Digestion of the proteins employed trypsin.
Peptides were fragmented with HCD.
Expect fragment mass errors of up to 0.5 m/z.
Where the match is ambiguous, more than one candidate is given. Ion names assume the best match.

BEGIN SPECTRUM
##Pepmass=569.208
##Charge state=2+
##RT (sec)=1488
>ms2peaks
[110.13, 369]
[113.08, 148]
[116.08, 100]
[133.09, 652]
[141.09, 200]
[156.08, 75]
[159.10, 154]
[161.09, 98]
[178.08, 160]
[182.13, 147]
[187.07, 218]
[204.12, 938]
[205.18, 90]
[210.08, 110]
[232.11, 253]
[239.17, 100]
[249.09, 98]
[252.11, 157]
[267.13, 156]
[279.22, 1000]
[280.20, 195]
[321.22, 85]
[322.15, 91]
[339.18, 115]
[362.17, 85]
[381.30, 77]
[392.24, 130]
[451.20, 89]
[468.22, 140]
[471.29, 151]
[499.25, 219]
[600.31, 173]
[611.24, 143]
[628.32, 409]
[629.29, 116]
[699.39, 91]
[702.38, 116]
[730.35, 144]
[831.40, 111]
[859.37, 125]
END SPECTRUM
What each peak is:
* 279.22 = y2
* 204.12 = a2
* 133.09 = a1
* 110.13 = H immonium
* 232.11 = b2
* 182.13 = y1
* 730.35 = b6
* 392.24 = b3
* 859.37 = b7
* 831.40 = a7
* 451.20 = a4
Hits:
1. C[Carbamidomethyl]AC[Carbamidomethyl]SNHEPY - 0.98
Mods: carbamidomethylation on C1 and carbamidomethylation on C3
Chemical formula: C45H64N14O17S2
Calculated mass: 1136.4015 Da
Intensity explained: 49%
Backbone bonds with an ion: 5 of 8
Residues whose order the peaks leave open: C1-A2, S4-H6